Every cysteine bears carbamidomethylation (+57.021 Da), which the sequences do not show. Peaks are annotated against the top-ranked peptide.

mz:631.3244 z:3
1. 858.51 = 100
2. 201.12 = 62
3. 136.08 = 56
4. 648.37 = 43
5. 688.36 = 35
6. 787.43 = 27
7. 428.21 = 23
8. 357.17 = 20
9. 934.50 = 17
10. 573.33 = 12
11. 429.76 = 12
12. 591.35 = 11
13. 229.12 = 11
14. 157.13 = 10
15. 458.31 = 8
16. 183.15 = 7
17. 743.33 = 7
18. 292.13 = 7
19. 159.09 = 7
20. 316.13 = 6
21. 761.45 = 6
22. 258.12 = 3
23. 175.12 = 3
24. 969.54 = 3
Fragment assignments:
591.35	y5
648.37	y6 +G
761.45	y7 +L
858.51	y8 +P
429.76	y8++
229.12	b2 +DI
357.17	b3 +Q
428.21	b4 +A
743.33	b6 +WE
573.33	y5-H2O
969.54	y9-NH3
201.12	a2
258.12	AW internal
292.13	YQ internal
316.13	WE internal
136.08	imm Y
159.09	imm W
Best candidate: DIQAWEYQPLGPFLSK
Assignment confidence: confident
Other candidates: none
Modifications: none | Formula: C90H130N20O25 | Theoretical neutral mass: 1890.9516 Da | Intensity explained: 78% | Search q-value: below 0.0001 | Protein: fumarylacetoacetase (hmgB, Q88E48) | Residues: 241-256 | Organism: Pseudomonas putida | Order not fixed by the main ion series: D1-I2, W5-E6, Y7-Q8, P12-K16

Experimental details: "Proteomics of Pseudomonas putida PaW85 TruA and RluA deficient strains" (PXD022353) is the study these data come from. The biological source of the sample is Pseudomonas putida KT2440. Sample details: strain: PaW85 (KT2440 isogenic); material: whole cells; genotype: truA deletion; medium: M9 glucose + casamino acids; time: mid-log phase. Protein digestion was performed with trypsin. MS/MS acquired on LTQ Orbitrap XL.